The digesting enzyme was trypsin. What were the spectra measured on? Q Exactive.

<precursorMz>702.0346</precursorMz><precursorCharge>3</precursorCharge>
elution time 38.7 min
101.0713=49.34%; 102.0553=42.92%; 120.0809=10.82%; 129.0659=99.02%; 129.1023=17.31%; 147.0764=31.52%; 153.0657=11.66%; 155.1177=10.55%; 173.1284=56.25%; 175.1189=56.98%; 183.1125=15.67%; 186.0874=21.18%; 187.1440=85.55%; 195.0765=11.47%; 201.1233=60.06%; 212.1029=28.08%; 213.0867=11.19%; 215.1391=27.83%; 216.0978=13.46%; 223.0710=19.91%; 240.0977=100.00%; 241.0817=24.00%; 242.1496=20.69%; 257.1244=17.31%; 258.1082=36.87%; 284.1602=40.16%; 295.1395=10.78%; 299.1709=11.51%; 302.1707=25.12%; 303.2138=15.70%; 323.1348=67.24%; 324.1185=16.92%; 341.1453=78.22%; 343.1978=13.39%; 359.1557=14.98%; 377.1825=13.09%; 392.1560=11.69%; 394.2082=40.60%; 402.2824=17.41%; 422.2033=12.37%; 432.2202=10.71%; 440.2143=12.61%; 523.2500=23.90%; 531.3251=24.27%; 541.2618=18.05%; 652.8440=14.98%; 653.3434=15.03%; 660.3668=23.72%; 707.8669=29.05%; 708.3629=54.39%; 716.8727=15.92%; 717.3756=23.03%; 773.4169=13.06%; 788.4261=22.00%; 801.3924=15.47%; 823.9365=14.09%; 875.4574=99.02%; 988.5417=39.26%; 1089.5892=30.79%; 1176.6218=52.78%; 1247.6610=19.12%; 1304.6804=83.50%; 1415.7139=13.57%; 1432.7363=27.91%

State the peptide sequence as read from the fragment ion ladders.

Charge 3+ and m/z 702.0346 put the neutral mass of the precursor at 2103.082 Da.

The y ions, taken from the C-terminus, build up from water plus a proton (19.018):
y1 175.1189: +156.1011 = R
y2 303.2138: +128.0949 = K
y3 402.2824: +99.0686 = V
y4 531.3251: +129.0427 = E
y5 660.3668: +129.0417 = E
y6 788.4261: +128.0593 = Q
y7 875.4574: +87.0313 = S
y8 988.5417: +113.0843 = L/I
y9 1089.5892: +101.0475 = T
y10 1176.6218: +87.0326 = S
y11 1247.6610: +71.0392 = A
y12 1304.6804: +57.0194 = G
y13 1432.7363: +128.0559 = Q
Spacing between the final y ion and MH+: 671.35 = residues not identified by this step

Stepping through the b ions from the N-terminus, beginning from a proton (1.007):
b2 258.1082: +257.1009 = possibly A + W, or C(+57.02) + P, or E + Q
b3 359.1557: +101.0475 = T

From b 359.1557, y 1432.7363 and the neutral mass: 313.20 = residues not identified by this step

That gives (257.1009 Da)T(313.20 Da)QGASTLSQEEVKR; these steps do not settle the rest. Any L could be I.

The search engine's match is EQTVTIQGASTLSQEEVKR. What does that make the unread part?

257.1009 Da is EQ, whose residues add up to 257.101.
313.20 Da is VTI, whose residues add up to 313.200.
The whole peptide comes to 2103.081 Da, against 2103.082 measured.

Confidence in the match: almost certain
Fragment ions:
- y(1), 175.12
- y(2), 303.21
- y(3), 402.28
- y(4), 531.33
- y(5), 660.37
- y(6), 788.43
- y(7), 875.46
- y(8), 988.54
- y(9), 1089.59
- y(10), 1176.62
- y(11), 1247.66
- y(12), 1304.68
- y(12)^2+, 652.84
- y(13), 1432.74
- y(13)^2+, 716.87
- y(14)^2+, 773.42
- y(15)^2+, 823.94
- b(2), 258.11
- b(3), 359.16
- y(13)-17, 1415.71
- y(13)-18^2+, 707.87
- y(13)-17^2+, 708.36
- b(2)-18, 240.10
- b(2)-17, 241.08
- b(3)-18, 341.15
- b(4)-18, 440.21
- b(5)-18, 541.26
- a(1), 102.06
- int GA, 129.07
- int TV-28, 173.13
- int TV-18, 183.11
- int QG, 186.09
- int TI-28, 187.14
- int TV, 201.12
- int TI, 215.14
- int SQ, 216.10
- int IQ, 242.15
- int QGA, 257.12
- int TVT-18, 284.16
- int IQG, 299.17
- int TVT, 302.17
- int TIQ, 343.20
- Q immonium, 101.07
- y(12)^2+ 13C, 653.34
- y(13)^2+ 13C, 717.38